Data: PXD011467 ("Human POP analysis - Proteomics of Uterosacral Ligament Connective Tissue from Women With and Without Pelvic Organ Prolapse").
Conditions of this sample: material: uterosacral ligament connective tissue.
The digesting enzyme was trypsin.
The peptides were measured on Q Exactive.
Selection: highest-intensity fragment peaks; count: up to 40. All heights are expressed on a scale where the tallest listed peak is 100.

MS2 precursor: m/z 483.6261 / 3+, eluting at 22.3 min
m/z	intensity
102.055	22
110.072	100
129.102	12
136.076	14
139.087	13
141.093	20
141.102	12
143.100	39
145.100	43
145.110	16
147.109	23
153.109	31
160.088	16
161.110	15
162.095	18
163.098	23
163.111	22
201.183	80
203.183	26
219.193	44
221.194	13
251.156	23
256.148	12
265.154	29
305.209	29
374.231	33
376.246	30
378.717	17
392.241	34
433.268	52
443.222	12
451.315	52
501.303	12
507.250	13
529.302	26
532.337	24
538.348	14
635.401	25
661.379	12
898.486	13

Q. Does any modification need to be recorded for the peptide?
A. Yes. Modification list: an iTRAQ 8-plex tag on the N-terminus and an iTRAQ 8-plex tag on K7.

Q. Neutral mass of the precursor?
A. 1447.856 Da; that is (m/z − 1.00728) times 3.

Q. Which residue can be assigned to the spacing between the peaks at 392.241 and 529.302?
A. The step is 137.061; histidine (H) has residue mass 137.059 and matches it.

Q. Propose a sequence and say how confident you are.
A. [+304.2054]-SHLNEIK[+304.2054]
Confidence: fairly high, 90%

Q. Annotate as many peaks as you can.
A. 451.315: y1; 392.241: b1; 529.302: b2; 265.154: b2(2+); 378.717: b4(2+); 256.148: b2-H2O(2+); 501.303: a2; 102.055: immonium E; 110.072: immonium H; 305.209: intact tag

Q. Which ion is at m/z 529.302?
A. The peak at m/z 529.302 comes from b2, that is, the first 2 residues (SH), charge 1+.

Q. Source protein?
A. Mast cell carboxypeptidase A (CPA3, P15088), residues 292 to 298.

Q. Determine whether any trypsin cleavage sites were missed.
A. It has none.

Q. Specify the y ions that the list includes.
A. y1.